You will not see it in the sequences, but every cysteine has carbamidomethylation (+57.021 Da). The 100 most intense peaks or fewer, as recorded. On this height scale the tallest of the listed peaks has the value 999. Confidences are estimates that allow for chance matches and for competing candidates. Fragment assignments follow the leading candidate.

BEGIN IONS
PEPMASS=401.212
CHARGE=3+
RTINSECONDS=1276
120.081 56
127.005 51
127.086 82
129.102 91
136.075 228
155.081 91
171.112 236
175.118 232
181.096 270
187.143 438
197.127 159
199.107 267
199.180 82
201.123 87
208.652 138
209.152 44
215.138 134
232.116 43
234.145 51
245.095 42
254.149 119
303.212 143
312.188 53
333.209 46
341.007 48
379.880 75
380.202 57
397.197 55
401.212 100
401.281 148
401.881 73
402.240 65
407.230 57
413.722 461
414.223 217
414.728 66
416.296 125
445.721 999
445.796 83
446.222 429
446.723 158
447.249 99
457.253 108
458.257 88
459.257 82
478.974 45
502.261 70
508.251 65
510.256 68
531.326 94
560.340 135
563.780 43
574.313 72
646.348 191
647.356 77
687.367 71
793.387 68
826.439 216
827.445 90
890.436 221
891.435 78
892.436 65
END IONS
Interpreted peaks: a2 (171.112); y1 (175.118); b2-H2O (181.096); TI-CO internal (187.143); TI-H2O internal (197.127); b2 (199.107); y3(2+) (208.652); y3(2+) iso1 (209.152); TI internal (215.138); PM(ox) internal (245.095); y2 (303.212); b3 (312.188); precursor-CH4SO(3+) (379.880); y6(2+) (397.197); precursor(3+) (401.212); y7-CH4SO(2+) (413.722); y7-CH4SO(2+) iso1 (414.223); y7-CH4SO(2+) iso2 (414.728); y3 (416.296); y7(2+) (445.721); y7(2+) iso1 (446.222); y7(2+) iso2 (446.723); y8(2+) (502.261); y4 (531.326); y5 (646.348); y5 iso1 (647.356); y6 (793.387); y7-CH4SO (826.439); y7-CH4SO iso1 (827.445); y7 (890.436); y7 iso1 (891.435); y7 iso2 (892.436)
Call: PTIPM(ox)DDIKR [0.99]
Mods: oxidation on M5
Chemical formula: C51H88N14O17S
Matched intensity: 71%
Bonds covered: 8 of 9
Precursor neutral mass: 1200.614 Da

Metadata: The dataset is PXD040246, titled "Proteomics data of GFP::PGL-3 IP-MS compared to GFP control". Sample species: Caenorhabditis elegans. Sample conditions: material: embryos; treatment: heat stress (26 °C); extract: GFP-Trap immunoprecipitation. enzyme=trypsin. Measured on Orbitrap Exploris 480 (HCD).